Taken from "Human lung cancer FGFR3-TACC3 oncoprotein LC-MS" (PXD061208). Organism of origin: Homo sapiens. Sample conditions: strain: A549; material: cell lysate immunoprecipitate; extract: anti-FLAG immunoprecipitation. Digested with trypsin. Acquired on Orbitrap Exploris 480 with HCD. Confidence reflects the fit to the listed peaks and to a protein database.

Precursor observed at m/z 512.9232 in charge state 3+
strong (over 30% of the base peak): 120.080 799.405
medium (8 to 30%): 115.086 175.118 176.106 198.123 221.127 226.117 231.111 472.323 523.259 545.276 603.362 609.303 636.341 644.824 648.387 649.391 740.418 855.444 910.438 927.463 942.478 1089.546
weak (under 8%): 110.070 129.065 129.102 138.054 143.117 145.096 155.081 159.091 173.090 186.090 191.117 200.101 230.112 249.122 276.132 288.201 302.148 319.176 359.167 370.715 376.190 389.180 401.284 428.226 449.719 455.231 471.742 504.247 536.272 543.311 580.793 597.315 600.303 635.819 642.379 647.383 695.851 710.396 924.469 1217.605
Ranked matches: {"FTAGAFSDHMALLR": "99%"}
Modified residues: none | Elemental formula: C69H105N19O19S | Mass error: -5.0 ppm | Bond coverage: 12 of 13 | Species: Homo sapiens | Neutral mass: 1535.748 Da
Fragment matches:
mz,ion
110.070,imm H
120.080,imm F
129.065,int(AG)
145.096,int(TA-CO)
155.081,int(TA-H2O)
173.090,int(TA)
175.118,y(1)+
200.101,int(AGA)
221.127,a(2)+
230.112,int(TAG)
231.111,b(2)-H2O+
249.122,b(2)+
276.132,int(GAF)
288.201,y(2)+
302.148,b(3)-H2O+
359.167,b(4)-H2O+
370.715,y(6)++
401.284,y(3)+
428.226,y(7)++
471.742,y(8)++
472.323,y(4)+
536.272,y(9)-H2O++
545.276,y(9)++
580.793,y(10)++
600.303,y(11)-H2O++
603.362,y(5)+
609.303,y(11)++
635.819,y(12)-H2O++
644.824,y(12)++
740.418,y(6)+
855.444,y(7)+
924.469,y(8)-H2O+
942.478,y(8)+
1089.546,y(9)+
1217.605,y(11)+